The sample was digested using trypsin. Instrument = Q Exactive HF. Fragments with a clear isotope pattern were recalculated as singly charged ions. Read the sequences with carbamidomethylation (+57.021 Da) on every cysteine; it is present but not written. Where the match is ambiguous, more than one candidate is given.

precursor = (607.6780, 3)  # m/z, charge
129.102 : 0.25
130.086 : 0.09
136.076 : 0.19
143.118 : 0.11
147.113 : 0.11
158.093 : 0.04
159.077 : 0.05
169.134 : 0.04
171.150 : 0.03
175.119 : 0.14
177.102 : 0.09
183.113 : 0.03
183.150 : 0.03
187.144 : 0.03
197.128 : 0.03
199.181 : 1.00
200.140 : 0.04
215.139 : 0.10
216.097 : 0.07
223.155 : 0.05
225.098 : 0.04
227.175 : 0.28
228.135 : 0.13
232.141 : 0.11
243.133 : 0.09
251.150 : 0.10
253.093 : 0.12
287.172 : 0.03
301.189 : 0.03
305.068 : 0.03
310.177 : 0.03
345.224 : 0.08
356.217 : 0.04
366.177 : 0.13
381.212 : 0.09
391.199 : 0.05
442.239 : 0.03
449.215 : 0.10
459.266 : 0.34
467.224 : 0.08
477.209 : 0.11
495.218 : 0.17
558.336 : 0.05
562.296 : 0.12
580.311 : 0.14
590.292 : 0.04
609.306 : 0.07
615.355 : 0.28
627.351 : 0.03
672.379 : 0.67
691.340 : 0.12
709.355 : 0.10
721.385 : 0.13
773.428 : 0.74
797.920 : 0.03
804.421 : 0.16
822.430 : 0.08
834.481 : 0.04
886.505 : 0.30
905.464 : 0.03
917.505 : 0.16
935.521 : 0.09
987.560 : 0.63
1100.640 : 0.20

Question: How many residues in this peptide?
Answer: Residues: 17.

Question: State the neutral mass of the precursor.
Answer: Neutral mass: 1820.012 Da; formula: (m/z − 1.00728) × 3.

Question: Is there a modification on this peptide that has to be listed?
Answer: No reportable modification.

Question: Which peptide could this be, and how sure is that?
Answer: IIELDHLTITGGVNLGR, probability 99%

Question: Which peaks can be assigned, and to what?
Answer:
y1-NH3 158.093
internal TG 159.077
y1 175.119
internal LT-CO 187.144
internal LT-H2O 197.128
a2 199.181
internal NL-CO 200.140
internal LT 215.139
internal TGG 216.097
internal HL-CO 223.155
internal DH-CO 225.098
b2 227.175
internal NL 228.135
y2 232.141
internal IE 243.133
internal HL 251.150
internal DH 253.093
y3 345.224
b3 356.217
internal LDH 366.177
y4-NH3 442.239
y4 459.266
internal DHLT 467.224
internal ELDH 495.218
y5 558.336
y6 615.355
y7 672.379
b6 721.385
y8 773.428
y15^2+ 797.920
b7 834.481
y9 886.505
b8-H2O 917.505
b8 935.521
y10 987.560
y11 1100.640

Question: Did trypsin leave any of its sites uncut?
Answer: It has none.

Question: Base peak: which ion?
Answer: At m/z 199.181 the ion is a2, which denotes the first 2 residues (II), charge 1+, minus CO.